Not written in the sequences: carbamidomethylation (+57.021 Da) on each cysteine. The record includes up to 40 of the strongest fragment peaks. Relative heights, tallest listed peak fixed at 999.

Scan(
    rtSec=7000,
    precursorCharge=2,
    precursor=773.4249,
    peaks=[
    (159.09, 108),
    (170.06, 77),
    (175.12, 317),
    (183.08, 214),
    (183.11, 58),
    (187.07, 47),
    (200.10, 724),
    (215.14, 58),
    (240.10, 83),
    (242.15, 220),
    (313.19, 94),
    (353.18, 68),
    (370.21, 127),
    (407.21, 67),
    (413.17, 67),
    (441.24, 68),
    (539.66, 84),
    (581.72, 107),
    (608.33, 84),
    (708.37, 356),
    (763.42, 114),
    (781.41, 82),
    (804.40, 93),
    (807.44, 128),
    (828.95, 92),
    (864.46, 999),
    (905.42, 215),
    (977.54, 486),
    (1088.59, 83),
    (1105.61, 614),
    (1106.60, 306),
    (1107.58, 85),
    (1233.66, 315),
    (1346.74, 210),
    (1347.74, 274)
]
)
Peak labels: 175.12: y1, 183.08: b2-NH3, 200.10: b2, 215.14: int(TL), 242.15: int(QL), 313.19: b3, 370.21: int(QLQ), 407.21: y3, 441.24: b4, 608.33: y11-H2O(2+), 708.37: y6, 807.44: y7, 864.46: y8, 977.54: y9, 1088.59: y10-NH3, 1105.61: y10, 1233.66: y11, 1346.74: y12, 1347.74: y12 13C
Likeliest peptide: AQLQQLGVTLSMTR, probability 99%
Modifications: none; Elemental formula: C65H116N20O21S; Monoisotopic mass: 1544.8345 Da; Precursor mass error: +0.5 ppm; Explained intensity: 76%; Cleavages seen: 9 of 13; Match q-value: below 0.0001; Source protein: Nuclear pore complex protein Nup54 (Nup54, Q8BTS4); Taxon: Mus musculus; Order not fixed by the main ion series: A1-Q2, T9-S11, M12-T13

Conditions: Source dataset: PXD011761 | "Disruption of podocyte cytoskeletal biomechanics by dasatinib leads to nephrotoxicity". The sample derives from Mus musculus. Sample details: strain: conditionally immortalized mouse podocyte line; material: differentiated podocytes (cultured cells); treatment: dasatinib; dose: 2 µM; time: 1 h treatment; extract: phosphotyrosine immunoprecipitation, in-gel trypsin digest. The proteins underwent trypsin digestion. Instrument: Q Exactive.